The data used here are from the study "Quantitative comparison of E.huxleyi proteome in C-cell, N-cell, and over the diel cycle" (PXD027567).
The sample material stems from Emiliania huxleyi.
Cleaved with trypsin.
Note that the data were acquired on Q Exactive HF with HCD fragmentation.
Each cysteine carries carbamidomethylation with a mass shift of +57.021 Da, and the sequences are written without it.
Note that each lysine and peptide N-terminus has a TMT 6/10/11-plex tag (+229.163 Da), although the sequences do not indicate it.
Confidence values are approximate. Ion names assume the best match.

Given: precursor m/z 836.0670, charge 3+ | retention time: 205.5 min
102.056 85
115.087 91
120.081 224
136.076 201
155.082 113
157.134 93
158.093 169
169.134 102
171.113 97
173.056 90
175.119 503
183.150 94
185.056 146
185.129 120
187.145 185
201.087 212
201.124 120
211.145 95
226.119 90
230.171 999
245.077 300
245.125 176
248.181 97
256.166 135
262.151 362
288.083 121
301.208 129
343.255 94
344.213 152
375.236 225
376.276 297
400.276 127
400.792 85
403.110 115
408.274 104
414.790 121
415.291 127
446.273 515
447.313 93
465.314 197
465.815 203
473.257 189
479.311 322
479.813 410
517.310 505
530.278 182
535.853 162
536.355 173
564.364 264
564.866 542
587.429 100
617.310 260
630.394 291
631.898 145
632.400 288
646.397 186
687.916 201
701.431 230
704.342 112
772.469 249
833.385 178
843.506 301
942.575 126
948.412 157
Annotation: 175.119 y1 +R; 262.151 y2 +S; 375.236 y3 +L; 446.273 y4 +A; 517.310 y5 +A; 630.394 y6 +L; 701.431 y7 +A; 772.469 y8 +A; 843.506 y9 +A; 942.575 y10 +V; 344.213 b1 +N; 473.257 b2 +E; 530.278 b3 +G; 617.310 b4 +S; 704.342 b5 +S; 833.385 b6 +E; 948.412 b7 +D; 158.093 y1-NH3; 245.125 y2-NH3; 256.166 int(AAL); 288.083 int(DGD); 403.110 int(DGDD); 102.056 imm(E); 230.171 intact tag
Proposed sequence: NEGSSEDGDDEAEVAAALAALSR (0.99)
Chemical formula: C98[13C]4H165N28[15N]O44 | Mass error: +4.9 ppm | Matched intensity: 48% | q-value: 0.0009 | Measured neutral mass: 2505.179 Da | Order not shown by the fragments: G8-E13